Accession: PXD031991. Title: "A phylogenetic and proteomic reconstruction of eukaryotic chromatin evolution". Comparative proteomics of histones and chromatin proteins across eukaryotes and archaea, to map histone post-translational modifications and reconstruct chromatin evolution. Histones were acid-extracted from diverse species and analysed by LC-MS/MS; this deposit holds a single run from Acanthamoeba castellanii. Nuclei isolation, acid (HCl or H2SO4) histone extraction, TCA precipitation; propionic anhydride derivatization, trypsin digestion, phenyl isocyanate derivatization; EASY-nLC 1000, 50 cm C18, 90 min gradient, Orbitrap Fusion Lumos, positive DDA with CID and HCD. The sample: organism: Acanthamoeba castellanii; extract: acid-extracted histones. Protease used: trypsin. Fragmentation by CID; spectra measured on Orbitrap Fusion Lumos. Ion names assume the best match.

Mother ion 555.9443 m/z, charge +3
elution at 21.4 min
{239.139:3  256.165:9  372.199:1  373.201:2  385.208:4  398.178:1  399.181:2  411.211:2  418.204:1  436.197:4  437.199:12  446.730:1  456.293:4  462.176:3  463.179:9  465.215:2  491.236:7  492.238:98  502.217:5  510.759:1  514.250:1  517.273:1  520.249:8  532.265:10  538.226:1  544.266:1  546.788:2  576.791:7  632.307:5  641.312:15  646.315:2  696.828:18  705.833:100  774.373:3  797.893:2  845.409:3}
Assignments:
705.833 → y12++
696.828 → y12-H2O++
641.312 → y11++
532.265 → y13+++
256.165 → b2+
520.249 → y9++
576.791 → y10++
632.307 → y11-H2O++
385.208 → b3+
845.409 → y7+
239.139 → b2-NH3+
774.373 → y6+
646.315 → y5+
411.211 → b7++
797.893 → y13++
517.273 → y4+
510.759 → b9++
418.204 → y3+
446.730 → b8++
514.250 → b4+
Best match: AK[Propionyl]EELGHAQEVNER 0.90
Formula: C69H112N22O26 | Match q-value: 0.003 | Observed mass: 1664.811 Da